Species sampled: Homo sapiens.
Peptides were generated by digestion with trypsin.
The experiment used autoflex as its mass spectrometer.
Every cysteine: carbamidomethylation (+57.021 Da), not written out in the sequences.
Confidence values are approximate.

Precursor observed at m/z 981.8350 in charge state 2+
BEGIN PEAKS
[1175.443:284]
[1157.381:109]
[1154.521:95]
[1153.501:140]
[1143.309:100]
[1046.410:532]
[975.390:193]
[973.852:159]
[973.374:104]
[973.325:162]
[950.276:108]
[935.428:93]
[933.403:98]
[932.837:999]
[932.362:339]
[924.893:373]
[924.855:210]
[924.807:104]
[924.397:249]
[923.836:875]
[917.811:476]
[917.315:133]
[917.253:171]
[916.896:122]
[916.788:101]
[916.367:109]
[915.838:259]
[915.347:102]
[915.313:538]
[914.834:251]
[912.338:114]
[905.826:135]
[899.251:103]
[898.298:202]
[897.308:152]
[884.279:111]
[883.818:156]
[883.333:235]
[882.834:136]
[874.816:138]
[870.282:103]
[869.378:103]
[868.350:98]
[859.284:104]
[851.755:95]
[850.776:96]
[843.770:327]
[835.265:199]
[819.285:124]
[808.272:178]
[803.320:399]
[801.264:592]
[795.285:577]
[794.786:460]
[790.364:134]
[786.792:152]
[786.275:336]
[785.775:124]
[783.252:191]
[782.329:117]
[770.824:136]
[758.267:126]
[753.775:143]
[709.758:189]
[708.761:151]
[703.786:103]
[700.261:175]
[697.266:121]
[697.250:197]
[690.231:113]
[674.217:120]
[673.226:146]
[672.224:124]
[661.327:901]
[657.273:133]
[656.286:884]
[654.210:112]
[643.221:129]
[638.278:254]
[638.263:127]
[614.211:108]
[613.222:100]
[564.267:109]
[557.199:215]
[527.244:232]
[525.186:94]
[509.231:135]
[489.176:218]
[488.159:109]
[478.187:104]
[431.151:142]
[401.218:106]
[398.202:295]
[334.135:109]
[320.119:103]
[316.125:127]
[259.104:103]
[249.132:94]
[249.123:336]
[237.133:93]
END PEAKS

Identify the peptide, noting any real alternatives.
{"EFGDGS[Phospho]DENEM[Oxidation]EEHEL": 0.99}

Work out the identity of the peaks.
249.123 a2, 259.104 b2-H2O, 316.125 b3-H2O, 334.135 b3, 398.202 y3, 431.151 b4-H2O, 488.159 int DENE, 509.231 y4-H2O, 527.244 y4, 638.278 y5-H2O, 656.286 y5, 690.231 b7-H3PO4, 708.761 y12-H3PO4++, 794.786 y14-H3PO4++, 795.285 y14-H3PO4++ M+1, 803.320 y6, 819.285 b8-H3PO4, 835.265 y14-NH3++, 843.770 y14++, 851.755 b14++, 899.251 b8-H2O, 917.253 b8, 917.315 y15++, 932.362 y7, 932.837 precursor-H3PO4++, 973.325 precursor-NH3++, 1046.410 y8, 1143.309 b10-NH3, 1175.443 y9

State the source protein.
DnaJ homolog subfamily C member 21 (DNAJC21, Q5F1R6), residues 278 to 293.

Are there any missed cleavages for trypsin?
None were missed.

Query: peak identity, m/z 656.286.
The peak at m/z 656.286 comes from y5, that is, the last 5 residues (EEHEL), charge 1+.

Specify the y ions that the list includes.
y3, y4, y5, y6, y7, y8, y9, y14 and y15.